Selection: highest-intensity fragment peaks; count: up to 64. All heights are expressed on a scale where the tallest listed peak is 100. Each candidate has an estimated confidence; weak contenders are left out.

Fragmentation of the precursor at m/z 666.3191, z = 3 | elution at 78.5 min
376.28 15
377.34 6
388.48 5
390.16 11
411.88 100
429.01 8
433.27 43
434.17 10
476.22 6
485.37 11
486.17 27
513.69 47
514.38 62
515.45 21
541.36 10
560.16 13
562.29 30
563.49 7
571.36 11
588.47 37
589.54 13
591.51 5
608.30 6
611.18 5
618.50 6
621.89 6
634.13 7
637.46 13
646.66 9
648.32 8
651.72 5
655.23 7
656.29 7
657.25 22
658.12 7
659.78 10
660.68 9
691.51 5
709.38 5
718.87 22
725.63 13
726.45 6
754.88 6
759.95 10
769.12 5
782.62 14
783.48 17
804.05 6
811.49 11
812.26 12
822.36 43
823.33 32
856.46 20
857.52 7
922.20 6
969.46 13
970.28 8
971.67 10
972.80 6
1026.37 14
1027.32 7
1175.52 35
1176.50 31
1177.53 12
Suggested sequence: [TMT6plex]-GYVSC[Methylthio]ALGC[Methylthio]PYEGK[TMT6plex] (0.99)
Share of listed intensity explained: 52%
Cleavages seen: 7 of 13
From protein: Hydroxymethylglutaryl-CoA lyase, mitochondrial (HMGCL, P35914)
Protein's organism: Homo sapiens
Measured neutral mass: 1995.935 Da
Identified fragments: 376.28 -> y1, 411.88 -> y5 2+, 433.27 -> y2, 434.17 -> y2 isotope, 476.22 -> b7-H2O 2+, 485.37 -> b7 2+, 486.17 -> y6 2+, 513.69 -> b8 2+, 562.29 -> y3, 563.49 -> y3 isotope, 571.36 -> y8 2+, 588.47 -> b9 2+, 608.30 -> a4, 709.38 -> b11-H2O 2+, 811.49 -> b13 2+, 822.36 -> y5, 969.46 -> b7, 970.28 -> b7 isotope, 1026.37 -> b8, 1027.32 -> b8 isotope, 1175.52 -> b9, 1176.50 -> b9 isotope

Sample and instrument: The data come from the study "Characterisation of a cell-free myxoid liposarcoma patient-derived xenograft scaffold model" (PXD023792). Organism of origin: Homo sapiens. The digestion used trypsin. How were the spectra acquired? On Orbitrap Fusion, using CID. Low-resolution MS/MS; allow 0.5 m/z on fragment masses.